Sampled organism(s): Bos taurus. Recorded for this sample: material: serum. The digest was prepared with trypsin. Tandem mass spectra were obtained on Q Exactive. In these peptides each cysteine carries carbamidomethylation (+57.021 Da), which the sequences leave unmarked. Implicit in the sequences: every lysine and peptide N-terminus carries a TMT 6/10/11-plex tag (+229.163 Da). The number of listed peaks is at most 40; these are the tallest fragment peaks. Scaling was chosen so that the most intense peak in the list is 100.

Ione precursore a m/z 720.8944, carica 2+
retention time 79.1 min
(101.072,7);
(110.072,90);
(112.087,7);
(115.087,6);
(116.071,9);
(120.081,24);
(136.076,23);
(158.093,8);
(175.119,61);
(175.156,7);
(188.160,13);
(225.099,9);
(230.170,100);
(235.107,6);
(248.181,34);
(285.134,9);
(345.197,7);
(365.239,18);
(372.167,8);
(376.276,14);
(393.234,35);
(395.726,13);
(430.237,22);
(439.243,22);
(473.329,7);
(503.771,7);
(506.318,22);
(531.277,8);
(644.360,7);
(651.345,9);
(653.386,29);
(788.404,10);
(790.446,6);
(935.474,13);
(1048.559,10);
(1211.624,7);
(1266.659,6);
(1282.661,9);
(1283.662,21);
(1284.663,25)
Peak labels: y1 +R (175.119), y5 (651.345), y6 +H (788.404), y7 +F (935.474), y8 +I (1048.559), b1 +Y (393.234), b2 +I (506.318), b3 +F (653.386), b4 +H (790.446), b4^2 (395.726), b5^2 +S (439.243), y1-NH3 (158.093), b5-H2O^2 (430.237), b6-H2O^2 (503.771), a1 (365.239), int HS (225.099), int SF (235.107), int FH (285.134), int FHS (372.167), imm(H) (110.072), imm(R-NH3) (112.087), imm(F) (120.081), imm(Y) (136.076), tag ion (230.170)
Possible peptides:
#1 YIFHSFIER (0.99)
PTMs: only the fixed ones
Error: -1.5 ppm
Backbone bonds with an ion: 6 of 8
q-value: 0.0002
Organism: Bos taurus
Order not fixed by the main ion series: F6-E8